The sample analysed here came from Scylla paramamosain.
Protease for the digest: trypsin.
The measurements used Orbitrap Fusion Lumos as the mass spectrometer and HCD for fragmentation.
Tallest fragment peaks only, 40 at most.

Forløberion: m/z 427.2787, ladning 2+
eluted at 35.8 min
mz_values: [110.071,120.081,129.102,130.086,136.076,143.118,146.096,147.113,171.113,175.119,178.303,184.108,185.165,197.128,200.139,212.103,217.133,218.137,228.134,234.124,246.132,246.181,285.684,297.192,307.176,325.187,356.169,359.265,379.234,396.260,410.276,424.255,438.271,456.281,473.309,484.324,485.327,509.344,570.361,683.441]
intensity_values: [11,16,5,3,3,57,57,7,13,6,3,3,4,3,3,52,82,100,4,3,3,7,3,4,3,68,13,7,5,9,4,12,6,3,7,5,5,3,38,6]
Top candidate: GIIPNLVK (99%)
Mods: none; Theoretical neutral mass: 852.5433 Da; Share of listed intensity explained: 37%; Cleavages seen: 6 of 7; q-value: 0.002; Measured neutral mass: 852.543 Da; Order not fixed by the main ion series: G1-I2
Peak identities:
  129.102 y1-18
  130.086 y1-17
  143.118 a2
  147.113 y1
  171.113 b2
  246.181 y2
  285.684 y5^2
  325.187 IPN internal
  359.265 y3
  424.255 PNLV internal
  438.271 IIPN internal
  456.281 y4-17
  473.309 y4
  570.361 y5
  683.441 y6